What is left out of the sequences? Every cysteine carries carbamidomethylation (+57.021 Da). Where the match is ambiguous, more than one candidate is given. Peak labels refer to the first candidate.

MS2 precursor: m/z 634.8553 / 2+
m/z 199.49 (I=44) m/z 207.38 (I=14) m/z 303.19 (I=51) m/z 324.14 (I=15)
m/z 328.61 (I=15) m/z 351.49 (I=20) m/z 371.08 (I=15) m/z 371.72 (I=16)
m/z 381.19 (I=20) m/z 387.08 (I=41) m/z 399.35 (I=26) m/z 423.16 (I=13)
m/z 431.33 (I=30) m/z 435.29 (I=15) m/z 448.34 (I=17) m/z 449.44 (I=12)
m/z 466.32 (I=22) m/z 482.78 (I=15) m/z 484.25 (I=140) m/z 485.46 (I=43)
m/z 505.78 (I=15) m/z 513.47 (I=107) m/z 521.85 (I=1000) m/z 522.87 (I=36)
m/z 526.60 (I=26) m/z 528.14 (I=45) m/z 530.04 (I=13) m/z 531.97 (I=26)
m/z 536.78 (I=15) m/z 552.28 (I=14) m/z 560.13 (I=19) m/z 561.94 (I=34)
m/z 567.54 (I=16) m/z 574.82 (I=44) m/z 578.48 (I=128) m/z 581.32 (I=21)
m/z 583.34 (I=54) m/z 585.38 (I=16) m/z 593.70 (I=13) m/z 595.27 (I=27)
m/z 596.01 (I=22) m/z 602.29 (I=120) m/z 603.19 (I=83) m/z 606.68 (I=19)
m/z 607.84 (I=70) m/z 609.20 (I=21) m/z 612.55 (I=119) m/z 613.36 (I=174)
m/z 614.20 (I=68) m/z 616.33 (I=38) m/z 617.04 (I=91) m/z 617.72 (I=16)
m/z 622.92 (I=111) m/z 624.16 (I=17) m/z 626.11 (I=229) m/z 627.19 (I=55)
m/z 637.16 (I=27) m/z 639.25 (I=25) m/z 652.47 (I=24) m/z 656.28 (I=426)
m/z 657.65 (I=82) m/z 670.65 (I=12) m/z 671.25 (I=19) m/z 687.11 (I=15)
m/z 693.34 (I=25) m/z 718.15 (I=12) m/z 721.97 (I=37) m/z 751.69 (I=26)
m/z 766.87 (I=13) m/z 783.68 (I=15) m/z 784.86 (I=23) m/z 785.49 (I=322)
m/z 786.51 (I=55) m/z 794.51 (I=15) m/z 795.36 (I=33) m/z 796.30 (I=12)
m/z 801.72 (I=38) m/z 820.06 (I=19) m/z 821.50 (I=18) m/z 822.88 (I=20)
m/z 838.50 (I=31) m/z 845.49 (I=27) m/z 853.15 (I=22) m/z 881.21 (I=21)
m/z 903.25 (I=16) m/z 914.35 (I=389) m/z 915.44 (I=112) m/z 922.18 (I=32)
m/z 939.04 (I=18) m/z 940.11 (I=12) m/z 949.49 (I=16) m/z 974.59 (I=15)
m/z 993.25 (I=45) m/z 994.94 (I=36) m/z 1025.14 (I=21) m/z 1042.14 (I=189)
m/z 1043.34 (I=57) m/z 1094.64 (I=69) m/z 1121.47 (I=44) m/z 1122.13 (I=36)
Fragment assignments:
ion	m/z
y2 +QR	303.19
y3 +Q	431.33
y5 +PQ	656.28
y6 +E	785.49
y7 +E	914.35
y8^2+ +K	521.85
y9^2+ +I	578.48
b4	484.25
b5 +E	613.36
b7 +PQ	838.50
b9 +QQ	1094.64
y5-17	639.25
b4-18	466.32
b5-18	595.27
b6-17	693.34
p-18^2+	626.11
b5 isotope	614.20
y6 isotope	786.51
y7 isotope	915.44
Match: LIKEEPQQQR
Match confidence: 99%
Formula: C54H93N17O18; Calculated monoisotopic mass: 1267.6884 Da; Mass error: +6.0 ppm; Explained intensity: 55%; Observed mass: 1267.696 Da

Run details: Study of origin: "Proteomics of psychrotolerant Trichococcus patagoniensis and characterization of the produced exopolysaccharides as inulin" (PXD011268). Sample: Trichococcus patagoniensis. Conditions of this sample: strain: DSM 18806T; material: cells; treatment: growth at 0 °C; extract: French press lysate, in-gel tryptic digest; fraction: gel slice a. The enzyme used for digestion was trypsin. Mass spectrometer: LTQ Orbitrap. Fragmentation method: CID. Fragments were measured at unit resolution, so match them within 0.5 m/z.